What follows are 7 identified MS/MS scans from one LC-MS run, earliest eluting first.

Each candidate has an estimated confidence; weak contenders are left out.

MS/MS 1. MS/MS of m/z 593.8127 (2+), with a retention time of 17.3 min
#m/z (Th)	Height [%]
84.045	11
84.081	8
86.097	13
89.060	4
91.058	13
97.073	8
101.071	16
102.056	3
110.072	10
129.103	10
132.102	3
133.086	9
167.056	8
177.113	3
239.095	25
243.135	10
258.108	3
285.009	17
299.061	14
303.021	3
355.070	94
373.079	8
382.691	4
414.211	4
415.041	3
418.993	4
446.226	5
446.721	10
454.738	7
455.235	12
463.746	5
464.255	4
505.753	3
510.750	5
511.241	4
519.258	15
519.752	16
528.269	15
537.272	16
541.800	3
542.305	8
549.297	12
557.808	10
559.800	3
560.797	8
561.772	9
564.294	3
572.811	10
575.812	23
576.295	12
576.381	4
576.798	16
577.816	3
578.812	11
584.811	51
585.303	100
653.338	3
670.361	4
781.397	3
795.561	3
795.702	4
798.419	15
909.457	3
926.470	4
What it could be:
* QERKQQQEL: very strong, 99%
Modified residues: none; Mass error: +0.5 ppm; Explained intensity: 44%
Peak annotations:
132.10 → y1 +L
258.11 → b2 +QE
414.21 → b3 +R
542.31 → b4 +K
670.36 → b5 +Q
798.42 → b6 +Q
926.47 → b7 +Q
463.75 → b7++
528.27 → b8++ +E
243.14 → y2-H2O
653.34 → b5-NH3
781.40 → b6-NH3
909.46 → b7-NH3
454.74 → b7-H2O++
455.24 → b7-NH3++
519.26 → b8-H2O++
519.75 → b8-NH3++
101.07 → a1
584.81 → prec-H2O++
585.30 → prec-NH3++
84.05 → imm(E-H2O)
84.08 → imm(K-NH3)
86.10 → imm(L/I)
102.06 → imm(E)

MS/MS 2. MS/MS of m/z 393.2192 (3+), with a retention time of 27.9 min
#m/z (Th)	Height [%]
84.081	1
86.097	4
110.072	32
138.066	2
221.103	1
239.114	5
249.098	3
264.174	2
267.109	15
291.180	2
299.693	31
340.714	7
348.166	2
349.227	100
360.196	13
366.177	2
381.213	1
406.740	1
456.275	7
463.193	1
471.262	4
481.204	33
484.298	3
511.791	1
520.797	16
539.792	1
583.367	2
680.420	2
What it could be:
* HEVDPVRRAV: strong, 90%
Modified residues: none; Mass error: -0.5 ppm; Explained intensity: 79%
Peak annotations:
349.23 → y6++
406.74 → y7++ +D
456.28 → y8++ +V
520.80 → y9++ +E
267.11 → b2 +HE
366.18 → b3 +V
481.20 → b4 +D
484.30 → y4-NH3
583.37 → y5-NH3
680.42 → y6-NH3
340.71 → y6-NH3++
511.79 → y9-H2O++
249.10 → b2-H2O
348.17 → b3-H2O
463.19 → b4-H2O
239.11 → a2
110.07 → imm(H)

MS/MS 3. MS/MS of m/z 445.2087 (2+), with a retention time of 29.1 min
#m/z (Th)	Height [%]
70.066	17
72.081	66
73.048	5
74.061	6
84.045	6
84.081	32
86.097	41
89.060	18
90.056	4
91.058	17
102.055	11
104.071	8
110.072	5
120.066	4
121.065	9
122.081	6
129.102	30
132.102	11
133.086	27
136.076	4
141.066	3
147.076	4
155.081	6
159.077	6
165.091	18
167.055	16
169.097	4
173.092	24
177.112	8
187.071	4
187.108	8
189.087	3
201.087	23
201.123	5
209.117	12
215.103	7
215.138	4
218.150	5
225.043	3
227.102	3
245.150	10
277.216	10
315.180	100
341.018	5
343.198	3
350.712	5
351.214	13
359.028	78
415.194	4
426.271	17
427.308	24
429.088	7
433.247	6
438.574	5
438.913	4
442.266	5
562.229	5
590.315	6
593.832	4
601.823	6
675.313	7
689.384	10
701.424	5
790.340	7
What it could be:
* VDIM(ox)SHAT: very strong, 99%
Modified residues: oxidation on M4; Mass error: +1.9 ppm; Explained intensity: 23%
Peak annotations:
120.07 → y1 +T
415.19 → y4 +SHA
562.23 → y5 +M(ox)
675.31 → y6 +I
790.34 → y7 +D
215.10 → b2 +VD
102.06 → y1-H2O
173.09 → y2-H2O
187.11 → a2
72.08 → imm(V)
74.06 → imm(T)
86.10 → imm(L/I)
110.07 → imm(H)

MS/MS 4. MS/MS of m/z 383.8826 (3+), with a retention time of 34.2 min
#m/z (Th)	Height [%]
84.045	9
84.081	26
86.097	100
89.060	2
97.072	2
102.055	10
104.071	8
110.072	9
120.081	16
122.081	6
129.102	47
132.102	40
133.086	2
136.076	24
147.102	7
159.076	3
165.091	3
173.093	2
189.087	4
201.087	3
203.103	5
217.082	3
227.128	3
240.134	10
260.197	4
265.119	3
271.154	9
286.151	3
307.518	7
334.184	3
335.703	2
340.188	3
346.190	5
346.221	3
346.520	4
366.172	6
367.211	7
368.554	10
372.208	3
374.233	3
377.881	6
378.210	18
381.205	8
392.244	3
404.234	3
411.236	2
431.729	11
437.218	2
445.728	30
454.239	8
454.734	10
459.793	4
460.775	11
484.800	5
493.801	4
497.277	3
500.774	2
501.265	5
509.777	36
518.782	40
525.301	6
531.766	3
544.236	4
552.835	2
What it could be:
* RERATFEKL: strong, 90%
Modified residues: none; Mass error: -3.7 ppm; Explained intensity: 51%
Peak annotations:
132.10 → y1 +L
260.20 → y2 +K
497.28 → y8++
286.15 → b2 +RE
381.21 → b6++
445.73 → b7++ +E
509.78 → b8++ +K
346.19 → y6-NH3++
437.22 → b7-NH3++
500.77 → b8-H2O++
501.27 → b8-NH3++
377.88 → prec-H2O+++
378.21 → prec-NH3+++
173.09 → internal AT
84.05 → imm(E-H2O)
84.08 → imm(K-NH3)
86.10 → imm(L/I)
102.06 → imm(E)
120.08 → imm(F)

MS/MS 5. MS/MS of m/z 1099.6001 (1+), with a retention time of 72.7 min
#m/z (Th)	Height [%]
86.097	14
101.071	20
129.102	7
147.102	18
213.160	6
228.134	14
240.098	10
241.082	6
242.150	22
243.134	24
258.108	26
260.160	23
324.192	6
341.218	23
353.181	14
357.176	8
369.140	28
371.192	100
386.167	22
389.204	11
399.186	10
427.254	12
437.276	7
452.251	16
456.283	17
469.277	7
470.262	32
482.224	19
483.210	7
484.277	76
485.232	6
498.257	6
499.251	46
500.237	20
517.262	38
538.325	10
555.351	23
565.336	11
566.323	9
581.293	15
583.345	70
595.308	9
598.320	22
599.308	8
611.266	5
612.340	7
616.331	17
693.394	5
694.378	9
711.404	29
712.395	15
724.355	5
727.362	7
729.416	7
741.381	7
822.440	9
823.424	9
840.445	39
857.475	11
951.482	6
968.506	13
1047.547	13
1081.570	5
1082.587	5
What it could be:
* LEQLVQEQL: very strong, 99%
Modified residues: none; Mass error: +0.7 ppm; Explained intensity: 78%
Peak annotations:
260.16 → y2 +QL
389.20 → y3 +E
517.26 → y4 +Q
616.33 → y5 +V
729.42 → y6 +L
857.48 → y7 +Q
243.13 → b2 +LE
371.19 → b3 +Q
484.28 → b4 +L
583.35 → b5 +V
711.40 → b6 +Q
840.45 → b7 +E
968.51 → b8 +Q
242.15 → y2-H2O
499.25 → y4-H2O
500.24 → y4-NH3
598.32 → y5-H2O
599.31 → y5-NH3
712.40 → y6-NH3
565.34 → b5-H2O
566.32 → b5-NH3
693.39 → b6-H2O
694.38 → b6-NH3
822.44 → b7-H2O
823.42 → b7-NH3
951.48 → b8-NH3
456.28 → a4
555.35 → a5
213.16 → internal LV
228.13 → internal VQ
240.10 → internal EQ-H2O
258.11 → internal EQ
341.22 → internal QLV
357.18 → internal VQE
386.17 → internal QEQ
469.28 → internal QLVQ
470.26 → internal EQLV
86.10 → imm(L/I)
101.07 → imm(Q)

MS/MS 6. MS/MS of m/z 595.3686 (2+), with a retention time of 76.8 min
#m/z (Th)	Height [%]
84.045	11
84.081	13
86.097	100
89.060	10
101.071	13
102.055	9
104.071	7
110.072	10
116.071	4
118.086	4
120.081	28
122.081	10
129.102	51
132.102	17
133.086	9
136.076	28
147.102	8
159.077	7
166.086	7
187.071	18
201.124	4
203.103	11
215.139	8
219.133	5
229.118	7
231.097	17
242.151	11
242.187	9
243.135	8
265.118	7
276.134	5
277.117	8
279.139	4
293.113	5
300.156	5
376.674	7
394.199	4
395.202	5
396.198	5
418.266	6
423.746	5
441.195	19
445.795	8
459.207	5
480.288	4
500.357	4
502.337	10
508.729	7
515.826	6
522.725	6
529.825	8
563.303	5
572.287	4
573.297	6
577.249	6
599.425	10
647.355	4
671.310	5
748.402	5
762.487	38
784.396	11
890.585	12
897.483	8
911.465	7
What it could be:
* GELKYVRIVL: very strong, 99%
Modified residues: none; Mass error: -0.3 ppm; Explained intensity: 44%
Peak annotations:
132.10 → y1 +L
500.36 → y4 +RIV
599.43 → y5 +V
762.49 → y6 +Y
890.59 → y7 +K
445.80 → y7++
502.34 → y8++ +L
187.07 → b2 +GE
300.16 → b3 +L
423.75 → b7++
480.29 → b8++ +I
529.83 → b9++ +V
159.08 → a2
84.05 → imm(E-H2O)
84.08 → imm(K-NH3)
86.10 → imm(L/I)
102.06 → imm(E)
136.08 → imm(Y)

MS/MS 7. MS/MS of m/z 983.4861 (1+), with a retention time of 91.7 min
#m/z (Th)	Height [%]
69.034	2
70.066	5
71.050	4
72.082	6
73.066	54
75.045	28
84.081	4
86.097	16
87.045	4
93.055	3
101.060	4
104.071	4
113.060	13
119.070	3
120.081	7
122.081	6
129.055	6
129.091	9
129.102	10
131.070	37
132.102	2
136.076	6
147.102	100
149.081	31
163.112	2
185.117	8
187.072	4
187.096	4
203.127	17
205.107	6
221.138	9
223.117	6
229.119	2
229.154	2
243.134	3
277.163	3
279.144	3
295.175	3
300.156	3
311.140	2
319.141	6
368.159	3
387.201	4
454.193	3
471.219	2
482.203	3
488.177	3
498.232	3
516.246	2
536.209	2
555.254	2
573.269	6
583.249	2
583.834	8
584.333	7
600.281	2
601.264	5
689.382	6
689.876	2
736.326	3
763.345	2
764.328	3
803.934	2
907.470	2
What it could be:
* GELNGFYAL: strong, 90%
Modified residues: none; Mass error: +2.9 ppm; Explained intensity: 11%
Peak annotations:
132.10 → y1 +L
187.07 → b2 +GE
300.16 → b3 +L
471.22 → b5 +NG
454.19 → b5-NH3
600.28 → b6-H2O
601.26 → b6-NH3
763.35 → b7-H2O
764.33 → b7-NH3
86.10 → imm(L/I)
120.08 → imm(F)
136.08 → imm(Y)

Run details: Species of origin: Homo sapiens. Recorded for this sample: strain: HMy2.C1R transfected with HLA-B*40:02; material: B lymphoblastoid cells; extract: HLA class I-bound peptides (W6/32 immunoaffinity, acid elution). Proteolytic digestion was not part of the sample preparation. Setup: Q Exactive, HCD.